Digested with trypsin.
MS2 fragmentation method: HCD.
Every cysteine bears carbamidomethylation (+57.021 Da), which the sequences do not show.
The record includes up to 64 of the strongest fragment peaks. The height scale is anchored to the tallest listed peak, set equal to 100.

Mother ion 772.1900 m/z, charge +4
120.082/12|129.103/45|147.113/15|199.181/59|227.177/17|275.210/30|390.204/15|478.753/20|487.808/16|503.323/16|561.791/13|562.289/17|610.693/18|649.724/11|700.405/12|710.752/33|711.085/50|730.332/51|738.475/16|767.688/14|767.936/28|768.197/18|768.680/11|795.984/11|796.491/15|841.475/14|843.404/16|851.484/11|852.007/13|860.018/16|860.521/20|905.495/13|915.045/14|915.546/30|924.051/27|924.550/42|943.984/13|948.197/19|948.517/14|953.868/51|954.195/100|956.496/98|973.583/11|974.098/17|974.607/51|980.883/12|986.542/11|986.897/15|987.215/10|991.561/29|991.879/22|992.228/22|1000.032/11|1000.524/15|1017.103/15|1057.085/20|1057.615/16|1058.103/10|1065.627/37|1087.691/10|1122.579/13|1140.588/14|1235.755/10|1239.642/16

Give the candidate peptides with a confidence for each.
LIGRTWNDPSVQQDIKFLPFKVVEKK (99%)

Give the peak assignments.
120.08: immonium F
129.10: y(1)-H2O
147.11: y(1)
199.18: a(2)
227.18: b(2)
275.21: y(2)
478.75: b(8)^2
487.81: y(8)^2
503.32: y(4)
561.79: b(10)-H2O^2
562.29: b(10)-NH3^2
700.41: int(PFKVVE)
710.75: y(18)^3
711.09: y(18)^3+i
738.48: y(12)^2
767.69: precursor-H2O^4
767.94: precursor-NH3^4
795.98: y(13)^2
796.49: y(13)^2+i
841.48: b(7)
860.02: y(14)^2
860.52: y(7)-NH3
915.05: y(15)-H2O^2
915.55: y(15)-NH3^2
924.05: y(15)^2
924.55: y(15)^2+i
953.87: y(24)^3
954.20: y(24)^3+i
956.50: b(8)
973.58: y(16)^2
974.61: y(8)
991.56: y(25)^3
1000.03: b(17)^2
1017.10: y(17)^2
1065.63: y(18)^2
1087.69: y(9)
1122.58: b(10)-H2O
1140.59: b(10)
1239.64: b(11)

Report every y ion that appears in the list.
y1, y2, y4, y8, y9, y12, y13, y14, y15, y16, y17, y18, y24 and y25.